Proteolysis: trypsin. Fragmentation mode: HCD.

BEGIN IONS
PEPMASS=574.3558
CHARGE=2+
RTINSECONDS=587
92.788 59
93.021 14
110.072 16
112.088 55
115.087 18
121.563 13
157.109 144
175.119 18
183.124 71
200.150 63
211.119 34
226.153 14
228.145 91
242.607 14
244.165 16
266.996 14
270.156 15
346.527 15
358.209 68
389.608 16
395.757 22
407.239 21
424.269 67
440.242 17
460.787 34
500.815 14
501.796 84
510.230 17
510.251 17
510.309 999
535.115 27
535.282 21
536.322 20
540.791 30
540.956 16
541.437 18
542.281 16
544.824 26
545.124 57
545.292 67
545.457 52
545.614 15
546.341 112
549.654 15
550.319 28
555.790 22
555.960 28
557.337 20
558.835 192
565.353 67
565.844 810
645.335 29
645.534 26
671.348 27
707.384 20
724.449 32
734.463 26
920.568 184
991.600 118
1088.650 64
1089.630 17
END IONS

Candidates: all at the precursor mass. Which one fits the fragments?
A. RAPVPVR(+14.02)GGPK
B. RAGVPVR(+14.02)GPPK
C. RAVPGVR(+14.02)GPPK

Answer: A, RAPVPVR(+14.02)GGPK. b and y ions with a match: 9 for A, 5 for B and 7 for C.

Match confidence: confident
Ions assigned: 244.165 = y2; 358.209 = y4; 724.449 = y7; 920.568 = y9; 460.787 = y9^2; 991.600 = y10; 228.145 = b2; 424.269 = b4; 395.757 = b7^2; 226.153 = y2-18; 211.119 = b2-17; 407.239 = b4-17; 200.150 = a2; 565.353 = precursor-18^2; 565.844 = precursor-17^2; 112.088 = immonium R-17